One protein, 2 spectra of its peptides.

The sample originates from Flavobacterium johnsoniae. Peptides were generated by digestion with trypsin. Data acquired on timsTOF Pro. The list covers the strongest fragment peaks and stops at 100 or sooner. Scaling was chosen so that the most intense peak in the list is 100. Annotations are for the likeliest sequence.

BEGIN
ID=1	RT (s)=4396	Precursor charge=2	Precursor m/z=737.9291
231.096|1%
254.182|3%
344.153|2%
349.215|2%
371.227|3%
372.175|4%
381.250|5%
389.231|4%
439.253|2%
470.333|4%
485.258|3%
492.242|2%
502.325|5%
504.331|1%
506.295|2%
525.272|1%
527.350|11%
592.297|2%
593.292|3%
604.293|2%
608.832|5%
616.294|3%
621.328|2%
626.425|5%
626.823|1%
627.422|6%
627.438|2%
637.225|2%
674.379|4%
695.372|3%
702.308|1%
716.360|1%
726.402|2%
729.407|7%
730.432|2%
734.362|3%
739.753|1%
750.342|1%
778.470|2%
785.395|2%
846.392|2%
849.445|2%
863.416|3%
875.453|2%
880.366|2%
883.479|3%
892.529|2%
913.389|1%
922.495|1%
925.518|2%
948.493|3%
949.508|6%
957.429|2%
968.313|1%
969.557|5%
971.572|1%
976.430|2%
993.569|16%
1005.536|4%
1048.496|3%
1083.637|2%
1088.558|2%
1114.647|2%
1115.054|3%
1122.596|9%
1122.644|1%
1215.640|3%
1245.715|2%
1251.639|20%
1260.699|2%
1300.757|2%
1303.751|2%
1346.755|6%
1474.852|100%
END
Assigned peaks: 470.333 [y4]; 527.350 [y5 +G]; 626.425 [y6 +V]; 969.557 [y9 +DEV]; 1245.715 [y11 +YI]; 1346.755 [y12 +T]; 506.295 [b4]; 621.328 [b5 +D]; 849.445 [b7 +EV]; 948.493 [b8 +V]; 1005.536 [b9 +G]; 1215.640 [b11 +PL]; 604.293 [b5-NH3]; 729.407 [parent-NH3(2+)]; 1474.852 [parent]
Leading candidate: KTYIDEVVGPLLK 99%

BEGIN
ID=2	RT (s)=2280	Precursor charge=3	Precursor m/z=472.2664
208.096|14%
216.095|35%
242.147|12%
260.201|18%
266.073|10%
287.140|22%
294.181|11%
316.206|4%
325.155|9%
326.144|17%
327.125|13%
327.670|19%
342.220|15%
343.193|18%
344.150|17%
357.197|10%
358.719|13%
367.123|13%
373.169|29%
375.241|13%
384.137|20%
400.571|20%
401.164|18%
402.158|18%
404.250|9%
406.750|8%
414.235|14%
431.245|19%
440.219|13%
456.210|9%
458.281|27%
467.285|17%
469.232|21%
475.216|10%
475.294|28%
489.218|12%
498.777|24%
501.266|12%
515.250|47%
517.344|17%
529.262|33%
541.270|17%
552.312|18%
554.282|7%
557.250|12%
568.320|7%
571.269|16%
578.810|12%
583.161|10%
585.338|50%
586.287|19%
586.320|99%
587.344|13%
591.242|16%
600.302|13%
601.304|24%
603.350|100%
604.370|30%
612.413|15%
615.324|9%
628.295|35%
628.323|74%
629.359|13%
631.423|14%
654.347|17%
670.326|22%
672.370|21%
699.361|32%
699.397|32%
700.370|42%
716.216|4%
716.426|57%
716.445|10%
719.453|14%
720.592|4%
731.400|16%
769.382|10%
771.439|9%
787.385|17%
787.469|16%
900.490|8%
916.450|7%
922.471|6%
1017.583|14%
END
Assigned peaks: 260.201 [y2 +LK]; 475.294 [y4 +TN]; 603.350 [y5 +Q]; 716.426 [y6 +L]; 358.719 [y6(2+)]; 787.469 [y7 +A]; 343.193 [b3 +VKD]; 515.250 [b5 +GD]; 628.323 [b6 +L]; 699.361 [b7 +A]; 585.338 [y5-H2O]; 586.320 [y5-NH3]; 699.397 [y6-NH3]; 401.164 [internal DGDL]; 414.235 [internal ALQT]
Leading candidate: VKDGDLALQTNLK 99%

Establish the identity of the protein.
TonB-dependent Receptor Plug Domain (SAMN05444388_101216, A0A1M5G1Z3).

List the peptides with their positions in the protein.
KTYIDEVVGPLLK (266-278), VKDGDLALQTNLK (322-334).

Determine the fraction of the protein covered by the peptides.
Sequence coverage: 26/756 residues, 3%.